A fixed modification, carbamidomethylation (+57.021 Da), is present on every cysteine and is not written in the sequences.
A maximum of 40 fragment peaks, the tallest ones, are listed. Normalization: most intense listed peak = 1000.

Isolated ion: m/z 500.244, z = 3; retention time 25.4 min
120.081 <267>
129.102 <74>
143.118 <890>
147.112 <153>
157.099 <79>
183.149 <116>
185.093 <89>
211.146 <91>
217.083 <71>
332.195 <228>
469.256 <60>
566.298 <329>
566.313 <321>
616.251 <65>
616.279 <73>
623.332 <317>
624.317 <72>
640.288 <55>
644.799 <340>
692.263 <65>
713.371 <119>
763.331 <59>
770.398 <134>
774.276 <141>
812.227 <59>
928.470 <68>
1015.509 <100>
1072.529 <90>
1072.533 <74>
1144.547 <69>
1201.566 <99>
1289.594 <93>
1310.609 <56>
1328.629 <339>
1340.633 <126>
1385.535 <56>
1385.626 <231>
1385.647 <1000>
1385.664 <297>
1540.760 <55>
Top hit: not identified

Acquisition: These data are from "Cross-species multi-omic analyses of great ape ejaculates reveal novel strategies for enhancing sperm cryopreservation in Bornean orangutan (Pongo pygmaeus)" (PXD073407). The study covers Pan troglodytes and Pongo pygmaeus. Conditions of this sample: material: seminal plasma. The proteins had been digested by trypsin. The spectra were recorded on Orbitrap Fusion.